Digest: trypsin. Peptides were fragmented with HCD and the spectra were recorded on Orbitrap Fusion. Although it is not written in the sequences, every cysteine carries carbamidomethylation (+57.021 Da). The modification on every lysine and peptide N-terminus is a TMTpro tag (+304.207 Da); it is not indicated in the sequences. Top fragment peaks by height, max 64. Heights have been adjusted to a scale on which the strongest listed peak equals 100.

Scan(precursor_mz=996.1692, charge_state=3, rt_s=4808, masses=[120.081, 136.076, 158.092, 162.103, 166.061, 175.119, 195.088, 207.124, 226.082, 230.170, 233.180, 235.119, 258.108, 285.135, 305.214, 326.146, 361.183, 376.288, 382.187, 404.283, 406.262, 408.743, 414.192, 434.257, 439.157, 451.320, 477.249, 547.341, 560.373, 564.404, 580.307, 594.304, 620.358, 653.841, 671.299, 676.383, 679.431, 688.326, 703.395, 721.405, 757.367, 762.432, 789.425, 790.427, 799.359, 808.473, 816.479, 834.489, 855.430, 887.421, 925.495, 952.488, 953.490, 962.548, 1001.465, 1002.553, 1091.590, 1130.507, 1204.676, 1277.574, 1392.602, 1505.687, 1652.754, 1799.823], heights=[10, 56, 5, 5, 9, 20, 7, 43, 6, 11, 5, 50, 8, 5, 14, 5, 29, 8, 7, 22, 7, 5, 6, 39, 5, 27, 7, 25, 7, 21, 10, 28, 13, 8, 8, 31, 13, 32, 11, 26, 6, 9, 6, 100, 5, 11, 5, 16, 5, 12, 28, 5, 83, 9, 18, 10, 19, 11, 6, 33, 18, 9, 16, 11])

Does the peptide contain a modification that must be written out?
No modifications to list.

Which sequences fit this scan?
VSETLQEIYNSDWDGHEDLK
Assignment confidence: confident

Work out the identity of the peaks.
  136.076 immonium Y
  451.320 y1
  721.405 b4
  404.283 b1
  564.404 y2
  1091.590 b7
  834.489 b5
  305.214 intact tag
  679.431 y3
  620.358 b3
  808.473 y4
  703.395 b4-H2O
  1002.553 y6
  962.548 b6
  376.288 a1
  1204.676 b8
  816.479 b5-H2O
  439.157 internal-DGHE